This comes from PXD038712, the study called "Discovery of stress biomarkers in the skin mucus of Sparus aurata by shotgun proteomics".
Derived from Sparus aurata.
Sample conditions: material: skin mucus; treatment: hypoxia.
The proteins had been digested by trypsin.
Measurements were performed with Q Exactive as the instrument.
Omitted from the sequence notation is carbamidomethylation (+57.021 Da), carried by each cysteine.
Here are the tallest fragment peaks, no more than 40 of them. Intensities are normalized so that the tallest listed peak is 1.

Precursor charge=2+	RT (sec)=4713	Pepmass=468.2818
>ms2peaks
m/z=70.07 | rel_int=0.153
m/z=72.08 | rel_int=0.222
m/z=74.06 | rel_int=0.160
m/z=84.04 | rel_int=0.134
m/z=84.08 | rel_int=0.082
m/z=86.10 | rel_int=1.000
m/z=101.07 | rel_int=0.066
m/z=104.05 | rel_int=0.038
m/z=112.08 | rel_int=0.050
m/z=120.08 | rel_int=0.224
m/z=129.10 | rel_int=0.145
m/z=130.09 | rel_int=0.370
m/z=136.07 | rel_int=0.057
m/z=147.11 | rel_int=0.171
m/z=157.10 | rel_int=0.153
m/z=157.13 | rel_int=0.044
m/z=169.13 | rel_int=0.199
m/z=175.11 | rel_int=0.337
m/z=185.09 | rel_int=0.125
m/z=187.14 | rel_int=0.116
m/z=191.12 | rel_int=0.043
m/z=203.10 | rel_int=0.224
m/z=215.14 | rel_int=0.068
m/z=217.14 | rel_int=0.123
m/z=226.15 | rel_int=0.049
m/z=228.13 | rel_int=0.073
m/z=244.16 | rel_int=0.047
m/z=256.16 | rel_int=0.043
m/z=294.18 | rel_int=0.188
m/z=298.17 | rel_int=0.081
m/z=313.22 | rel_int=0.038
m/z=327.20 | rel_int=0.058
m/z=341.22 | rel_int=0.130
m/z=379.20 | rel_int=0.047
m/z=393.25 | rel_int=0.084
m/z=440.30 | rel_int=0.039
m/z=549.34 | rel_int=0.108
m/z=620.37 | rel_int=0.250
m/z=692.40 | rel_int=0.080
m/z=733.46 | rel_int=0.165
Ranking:
1. TTIAGVVFK (prob. 0.99)
Elemental formula: C44H74N10O12
Calculated mass: 934.5488 Da
Precursor error: +0.3 ppm
Intensity explained: 78%
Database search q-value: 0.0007
Protein: Proteasome subunit beta (LOC115579010, A0A671XE49)
Neutral mass: 934.549 Da
Specificity: one end was not made by the enzyme
Explained peaks: 72.08 imm. V, 74.06 a1, 84.08 imm. K-NH3, 86.10 imm. L/I, 120.08 imm. F, 129.10 y1-H2O, 130.09 y1-NH3, 147.11 y1, 157.10 internal-GV, 175.11 a2, 185.09 b2-H2O, 187.14 internal-TI-CO, 203.10 b2, 215.14 internal-TI, 228.13 internal-AGV, 256.16 internal-GVV, 294.18 y2, 298.17 b3-H2O, 341.22 internal-IAGV, 393.25 y3, 549.34 y5, 620.37 y6, 733.46 y7